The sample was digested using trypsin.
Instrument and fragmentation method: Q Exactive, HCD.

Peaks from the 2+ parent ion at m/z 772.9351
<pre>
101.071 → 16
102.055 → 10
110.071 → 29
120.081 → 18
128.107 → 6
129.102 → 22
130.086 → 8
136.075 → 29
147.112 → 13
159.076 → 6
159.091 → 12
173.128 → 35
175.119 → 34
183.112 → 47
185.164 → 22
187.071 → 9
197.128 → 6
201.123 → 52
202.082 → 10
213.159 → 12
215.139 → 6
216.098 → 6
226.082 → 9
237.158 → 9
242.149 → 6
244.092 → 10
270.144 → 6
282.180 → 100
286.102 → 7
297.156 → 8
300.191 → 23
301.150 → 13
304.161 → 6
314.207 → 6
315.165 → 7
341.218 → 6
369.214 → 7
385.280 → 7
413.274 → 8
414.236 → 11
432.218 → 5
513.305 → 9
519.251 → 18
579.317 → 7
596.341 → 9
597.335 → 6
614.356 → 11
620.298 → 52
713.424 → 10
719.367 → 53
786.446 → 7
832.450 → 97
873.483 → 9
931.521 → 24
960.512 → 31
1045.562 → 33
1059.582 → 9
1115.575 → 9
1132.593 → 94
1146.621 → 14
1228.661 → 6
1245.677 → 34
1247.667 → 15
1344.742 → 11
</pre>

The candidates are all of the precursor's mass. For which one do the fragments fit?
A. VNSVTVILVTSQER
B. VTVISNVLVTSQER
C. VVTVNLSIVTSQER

B, sequence VTVISNVLVTSQER. Looking at matched b and y ions, we get 9 for A, 16 for B and 12 for C.

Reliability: very high, 99%
Matched peaks: 175.119 = y1, 304.161 = y2, 432.218 = y3, 519.251 = y4, 620.298 = y5, 719.367 = y6, 832.450 = y7, 931.521 = y8, 1045.562 = y9, 1132.593 = y10, 1245.677 = y11, 1344.742 = y12, 201.123 = b2, 300.191 = b3, 413.274 = b4, 713.424 = b7, 1115.575 = y10-NH3, 1228.661 = y11-NH3, 183.112 = b2-H2O, 282.180 = b3-H2O, 596.341 = b6-H2O, 173.128 = a2, 385.280 = a4, 185.164 = internal VI-CO, 202.082 = internal SN, 213.159 = internal VI, 216.098 = internal SQ, 297.156 = internal ISN-H2O, 301.150 = internal SNV, 314.207 = internal TVI, 315.165 = internal ISN, 414.236 = internal VISN, 101.071 = imm Q, 102.055 = imm E